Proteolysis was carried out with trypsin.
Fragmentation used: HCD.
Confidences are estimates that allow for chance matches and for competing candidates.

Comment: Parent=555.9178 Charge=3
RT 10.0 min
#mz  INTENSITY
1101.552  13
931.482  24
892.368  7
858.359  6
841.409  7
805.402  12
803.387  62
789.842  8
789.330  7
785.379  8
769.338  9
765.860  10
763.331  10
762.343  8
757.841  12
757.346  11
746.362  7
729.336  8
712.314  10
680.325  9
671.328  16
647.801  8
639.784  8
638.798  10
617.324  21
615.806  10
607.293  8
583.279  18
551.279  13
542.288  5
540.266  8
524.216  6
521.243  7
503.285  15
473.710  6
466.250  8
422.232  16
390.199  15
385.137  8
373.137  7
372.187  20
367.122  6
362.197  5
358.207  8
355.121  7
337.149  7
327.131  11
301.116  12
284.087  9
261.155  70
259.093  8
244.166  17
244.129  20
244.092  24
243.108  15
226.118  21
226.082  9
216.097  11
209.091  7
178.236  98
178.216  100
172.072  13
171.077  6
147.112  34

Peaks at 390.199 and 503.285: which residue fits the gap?
Difference 113.086, in line with leucine or isoleucine (L/I) (residue mass 113.084).

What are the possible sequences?
AGNEESM[+15.9949]KGENLENK 0.99

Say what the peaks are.
y1+	147.112
internal-GN	172.072
internal-NE-CO	216.097
b3-NH3+	226.082
b3+	243.108
internal-NE	244.092
y2-NH3+	244.129
internal-EE	259.093
y2+	261.155
internal-GNE	301.116
b4-NH3+	355.121
y3-H2O+	372.187
internal-NEE	373.137
y3+	390.199
y8++	466.250
y4+	503.285
y10-CH4SO++	551.279
y10++	583.279
y5+	617.324
y11-H2O++	638.798
y11++	647.801
y12-CH4SO++	680.325
y12++	712.314
y6-NH3+	729.336
y6+	746.362
y13++	769.338
y7-H2O+	785.379
y14-NH3++	789.330
y7+	803.387
y8+	931.482
y10-CH4SO+	1101.552

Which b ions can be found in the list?
b3.

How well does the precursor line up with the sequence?
The error is +0.2 ppm, given a calculated m/z of 555.9177.

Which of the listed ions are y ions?
y1, y2, y3, y4, y5, y6, y7, y8, y10, y11, y12 and y13.